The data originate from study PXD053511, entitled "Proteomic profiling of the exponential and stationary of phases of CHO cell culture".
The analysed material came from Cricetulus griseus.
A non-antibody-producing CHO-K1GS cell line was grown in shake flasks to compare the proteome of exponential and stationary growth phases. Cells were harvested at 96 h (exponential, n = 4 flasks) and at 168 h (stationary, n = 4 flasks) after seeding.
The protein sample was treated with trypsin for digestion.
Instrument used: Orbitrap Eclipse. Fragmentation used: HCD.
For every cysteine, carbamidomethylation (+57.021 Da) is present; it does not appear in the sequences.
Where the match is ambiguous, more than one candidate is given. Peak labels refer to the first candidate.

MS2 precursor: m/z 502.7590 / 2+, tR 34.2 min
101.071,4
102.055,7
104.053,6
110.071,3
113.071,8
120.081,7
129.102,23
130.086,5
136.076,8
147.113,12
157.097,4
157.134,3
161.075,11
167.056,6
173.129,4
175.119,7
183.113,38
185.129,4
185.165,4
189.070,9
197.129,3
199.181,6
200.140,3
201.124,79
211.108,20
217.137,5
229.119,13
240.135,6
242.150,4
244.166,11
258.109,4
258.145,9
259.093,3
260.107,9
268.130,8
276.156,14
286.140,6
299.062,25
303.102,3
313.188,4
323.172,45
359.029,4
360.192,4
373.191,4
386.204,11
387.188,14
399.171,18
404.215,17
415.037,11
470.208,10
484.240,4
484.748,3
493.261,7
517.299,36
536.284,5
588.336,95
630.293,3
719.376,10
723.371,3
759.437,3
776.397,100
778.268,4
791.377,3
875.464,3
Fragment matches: 776.397 [y7+]; 588.336 [y5+]; 201.124 [a2+]; 517.299 [y4+]; 129.102 [y1-H2O+]; 211.108 [b2-H2O+]; 399.171 [b4-H2O+]; 404.215 [y3+]; 387.188 [y3-NH3+]; 276.156 [y2+]; 229.119 [b2+]; 147.113 [y1+]; 386.204 [y3-H2O+]; 161.075 [int GM-CO]; 470.208 [b5-H2O+]; 719.376 [y6+]; 258.145 [a3+]; 260.107 [int GMA]; 189.070 [int GM]; 268.130 [b3-H2O+]; 102.055 [a1+]; 286.140 [b3+]; 104.053 [M immonium]; 130.086 [y1-NH3+]; 313.188 [int ALQ]; 242.150 [int LQ]; 101.071 [Q immonium]; 258.109 [int QE]; 373.191 [int GMAL]; 157.097 [int VG]; 360.192 [y6++]; 185.129 [int AL]; 157.134 [int AL-CO]; 875.464 [y8+]
Likeliest peptide: EVGMALQEK
Match confidence: almost certain, 99%
Elemental formula: C42H73N11O15S | Theoretical neutral mass: 1003.5008 Da | Explained intensity: 70% | Bond coverage: 8 of 8 | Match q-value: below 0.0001 | Protein's organism: Cricetulus griseus | Precursor neutral mass: 1003.503 Da | Stretches of unproven order: none